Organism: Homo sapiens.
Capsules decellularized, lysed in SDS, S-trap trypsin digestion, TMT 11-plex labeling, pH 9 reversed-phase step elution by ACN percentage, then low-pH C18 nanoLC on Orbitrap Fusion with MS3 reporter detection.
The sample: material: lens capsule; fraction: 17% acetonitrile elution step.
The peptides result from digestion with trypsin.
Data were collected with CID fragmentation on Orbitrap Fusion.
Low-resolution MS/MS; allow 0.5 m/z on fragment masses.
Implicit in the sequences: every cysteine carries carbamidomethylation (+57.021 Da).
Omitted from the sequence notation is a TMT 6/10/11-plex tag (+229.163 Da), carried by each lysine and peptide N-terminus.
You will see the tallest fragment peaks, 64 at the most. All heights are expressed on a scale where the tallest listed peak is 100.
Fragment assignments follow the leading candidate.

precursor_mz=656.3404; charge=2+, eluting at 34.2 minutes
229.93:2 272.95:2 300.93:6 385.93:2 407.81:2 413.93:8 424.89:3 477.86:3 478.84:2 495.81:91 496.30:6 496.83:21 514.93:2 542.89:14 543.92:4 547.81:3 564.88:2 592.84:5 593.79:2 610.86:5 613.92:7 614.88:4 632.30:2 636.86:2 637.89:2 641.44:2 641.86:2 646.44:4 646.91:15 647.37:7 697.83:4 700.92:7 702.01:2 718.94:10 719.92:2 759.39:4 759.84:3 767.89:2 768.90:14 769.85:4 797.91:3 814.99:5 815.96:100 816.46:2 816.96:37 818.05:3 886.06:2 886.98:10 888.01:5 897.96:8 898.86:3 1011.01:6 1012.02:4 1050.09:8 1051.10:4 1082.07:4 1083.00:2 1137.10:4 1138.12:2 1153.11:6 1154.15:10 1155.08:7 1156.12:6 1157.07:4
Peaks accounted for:
b1	300.93
a2	385.93
y3-NH3	407.81
b2	413.93
y3	424.89
y4-H2O	477.86
y4	495.81
a3	514.93
b3	542.89
b3 13C	543.92
y5-H2O	592.84
y5	610.86
b4	613.92
b4 13C	614.88
parent-H2O^2	646.91
y6	697.83
b5	700.92
b5 13C	702.01
y7	768.90
y7 13C	769.85
b6	815.96
b7	886.98
b7 13C	888.01
y8	897.96
y8 13C	898.86
y9	1011.01
y9 13C	1012.02
b8	1050.09
b8 13C	1051.10
b9	1137.10
b9 13C	1138.12
Best hit: AIEASN(+0.98)AYSR - 98%
Theoretical neutral mass: 1310.6669 Da
Mass error: -0.5 ppm
Intensity explained: 67%
From protein: Laminin subunit alpha-5 (LAMA5, O15230)
Residues: 2518-2527
Observed mass: 1310.666 Da
Order not shown by the fragments: none